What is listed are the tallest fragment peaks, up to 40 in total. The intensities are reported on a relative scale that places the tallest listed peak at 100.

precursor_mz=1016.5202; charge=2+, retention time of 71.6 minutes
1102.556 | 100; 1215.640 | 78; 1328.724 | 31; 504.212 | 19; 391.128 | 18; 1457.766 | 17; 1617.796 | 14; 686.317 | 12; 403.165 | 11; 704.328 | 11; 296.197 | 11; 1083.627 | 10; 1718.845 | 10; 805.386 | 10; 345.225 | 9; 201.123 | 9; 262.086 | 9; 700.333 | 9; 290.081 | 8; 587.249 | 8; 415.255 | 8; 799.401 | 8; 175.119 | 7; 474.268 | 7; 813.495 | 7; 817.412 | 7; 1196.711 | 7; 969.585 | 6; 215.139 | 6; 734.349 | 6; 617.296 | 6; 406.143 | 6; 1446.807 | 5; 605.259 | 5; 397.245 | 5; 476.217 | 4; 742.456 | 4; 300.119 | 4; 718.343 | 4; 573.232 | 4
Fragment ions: {"y1": 175.119, "y3": 345.225, "y4": 474.268, "y6": 734.349, "y7": 805.386, "y10": 1102.556, "y11": 1215.640, "y12": 1328.724, "y13": 1457.766, "y14": 1617.796, "y15": 1718.845, "b2": 201.123, "b4": 415.255, "b6": 704.328, "b7": 817.412, "b3-H2O": 296.197, "b4-H2O": 397.245, "b6-H2O": 686.317, "b7-H2O": 799.401, "int TI": 215.139, "int TC(+57.02)": 262.086, "int C(+57.02)E": 290.081, "int TC(+57.02)E": 391.128, "int C(+57.02)EI": 403.165, "int TITC(+57.02)": 476.217, "int ITC(+57.02)E": 504.212}
Candidate peptides:
1. VTITC(+57.02)EIISPIAMEEGLR	90%
Formula: C87H150N22O29S2
Monoisotopic mass: 2031.0380 Da
Precursor mass error: -6.0 ppm
Explained intensity: 84%
Bonds covered: 12 of 17
Observed mass: 2031.026 Da

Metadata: The peptides result from digestion with trypsin. These are HCD spectra acquired on Orbitrap Exploris 480.